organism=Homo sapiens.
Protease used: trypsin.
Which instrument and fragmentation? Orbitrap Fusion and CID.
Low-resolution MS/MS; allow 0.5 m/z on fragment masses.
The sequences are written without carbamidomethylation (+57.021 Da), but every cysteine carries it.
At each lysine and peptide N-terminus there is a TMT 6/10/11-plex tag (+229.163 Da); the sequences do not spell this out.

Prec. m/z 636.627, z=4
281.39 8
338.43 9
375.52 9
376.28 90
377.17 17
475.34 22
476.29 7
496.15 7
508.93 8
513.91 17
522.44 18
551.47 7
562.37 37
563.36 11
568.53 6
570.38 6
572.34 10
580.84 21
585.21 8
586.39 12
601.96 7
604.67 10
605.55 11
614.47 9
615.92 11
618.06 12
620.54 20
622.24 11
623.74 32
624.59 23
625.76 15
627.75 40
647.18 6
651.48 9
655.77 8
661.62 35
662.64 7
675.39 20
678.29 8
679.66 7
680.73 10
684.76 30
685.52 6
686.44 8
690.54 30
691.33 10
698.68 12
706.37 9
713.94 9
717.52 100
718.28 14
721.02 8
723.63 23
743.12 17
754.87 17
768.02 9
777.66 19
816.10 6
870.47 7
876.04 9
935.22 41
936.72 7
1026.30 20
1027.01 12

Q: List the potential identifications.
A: M[+15.9949]PVIKPDIANWELSVK
Certainty: very high, 99%

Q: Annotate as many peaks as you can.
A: 338.43 [y4^2], 376.28 [y1], 475.34 [y2], 476.29 [y2 iso1], 522.44 [b5^2], 562.37 [y3], 563.36 [y3 iso1], 675.39 [y4], 684.76 [b8^2], 686.44 [b4], 777.66 [b10^2], 870.47 [b11^2], 935.22 [b12^2]